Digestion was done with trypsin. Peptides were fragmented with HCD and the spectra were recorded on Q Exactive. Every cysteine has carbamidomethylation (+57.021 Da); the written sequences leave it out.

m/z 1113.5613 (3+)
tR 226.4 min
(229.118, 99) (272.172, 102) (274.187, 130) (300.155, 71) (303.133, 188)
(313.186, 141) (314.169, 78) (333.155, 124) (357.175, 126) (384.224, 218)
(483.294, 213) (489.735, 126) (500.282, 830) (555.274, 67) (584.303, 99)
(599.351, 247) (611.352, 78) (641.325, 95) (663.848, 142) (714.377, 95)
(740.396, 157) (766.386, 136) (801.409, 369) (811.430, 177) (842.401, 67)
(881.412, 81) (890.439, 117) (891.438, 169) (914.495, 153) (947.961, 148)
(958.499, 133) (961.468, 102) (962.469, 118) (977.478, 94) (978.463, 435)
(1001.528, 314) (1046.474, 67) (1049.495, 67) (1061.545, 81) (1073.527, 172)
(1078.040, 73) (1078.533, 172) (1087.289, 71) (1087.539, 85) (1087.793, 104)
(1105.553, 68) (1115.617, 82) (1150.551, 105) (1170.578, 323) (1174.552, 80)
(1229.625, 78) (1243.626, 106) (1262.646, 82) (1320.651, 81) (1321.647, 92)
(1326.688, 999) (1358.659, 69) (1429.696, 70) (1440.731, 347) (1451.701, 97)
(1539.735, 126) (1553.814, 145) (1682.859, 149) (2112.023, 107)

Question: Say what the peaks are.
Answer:
y12	1326.688
y4	500.282
y7	801.409
y13	1440.731
y9	1001.528
y5	599.351
b4	384.224
b5	483.294
b8	811.430
b10	1073.527
b7	740.396
y8	914.495
y15	1682.859
y14	1553.814
y12^2	663.848
b3	313.186
b9	958.499
y2	274.187
internal VQE	357.175
b15-H2O	1539.735
b12	1243.626
internal VE	229.118
y6	714.377
b6	611.352
b14	1429.696
b13	1358.659

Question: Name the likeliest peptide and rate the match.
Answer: ALQAVQEAFDVADAQVELNPDLSISDVPEVR, 0.99

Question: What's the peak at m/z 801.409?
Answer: At m/z 801.409 the ion is y7, which denotes the last 7 residues (SDVPEVR), charge 1+.